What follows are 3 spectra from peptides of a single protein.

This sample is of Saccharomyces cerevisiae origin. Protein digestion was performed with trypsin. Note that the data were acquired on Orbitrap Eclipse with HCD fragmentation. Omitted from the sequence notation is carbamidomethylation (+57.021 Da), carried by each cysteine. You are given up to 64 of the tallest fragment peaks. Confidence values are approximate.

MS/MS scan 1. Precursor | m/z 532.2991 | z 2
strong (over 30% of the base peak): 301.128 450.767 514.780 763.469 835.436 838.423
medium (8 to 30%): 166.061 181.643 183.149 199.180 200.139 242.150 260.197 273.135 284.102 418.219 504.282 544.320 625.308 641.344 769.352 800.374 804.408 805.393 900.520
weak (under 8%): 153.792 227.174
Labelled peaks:
ion	m/z
IL-28 internal	199.180
IL internal	227.174
y2	260.197
a2	273.135
b2	301.128
y8^2	450.767
b6	641.344
y7	763.469
b7	804.408
y8	900.520
Leading candidate: YHGILGYLK, 98%

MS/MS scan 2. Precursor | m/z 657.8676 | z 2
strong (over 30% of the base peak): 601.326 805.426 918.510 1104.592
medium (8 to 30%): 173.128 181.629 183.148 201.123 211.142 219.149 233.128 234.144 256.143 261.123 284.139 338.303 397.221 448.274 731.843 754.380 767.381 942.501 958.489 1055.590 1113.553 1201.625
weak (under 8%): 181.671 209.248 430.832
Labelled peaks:
ion	m/z
IS-28 internal	173.128
a2	183.148
IS internal	201.123
b2	211.142
y2	234.144
PW-28 internal	256.143
PW internal	284.139
b3	397.221
y4	448.274
y10^2	601.326
b6	754.380
y7	805.426
y8	918.510
y9	1104.592
y10	1201.625
Leading candidate: LPWLDEITISK, 99%

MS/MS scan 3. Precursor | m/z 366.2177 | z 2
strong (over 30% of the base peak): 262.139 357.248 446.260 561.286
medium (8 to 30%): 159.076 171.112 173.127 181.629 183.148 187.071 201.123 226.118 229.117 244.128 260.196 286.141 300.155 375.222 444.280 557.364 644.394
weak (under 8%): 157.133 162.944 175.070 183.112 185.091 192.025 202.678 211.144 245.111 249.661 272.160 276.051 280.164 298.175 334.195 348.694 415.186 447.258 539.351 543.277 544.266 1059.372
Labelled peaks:
ion	m/z
b2	175.070
y2	260.196
y3	357.248
y4	444.280
y5-18	539.351
y5	557.364
y6	644.394
Leading candidate: SSLSPLK, 98%

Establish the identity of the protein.
Phosphatidylinositol 3-kinase VPS34 (VPS34, P22543).

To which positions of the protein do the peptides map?
LPWLDEITISK (177-187), SSLSPLK (602-608), YHGILGYLK (685-693).

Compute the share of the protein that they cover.
27 of 875 residues (3%).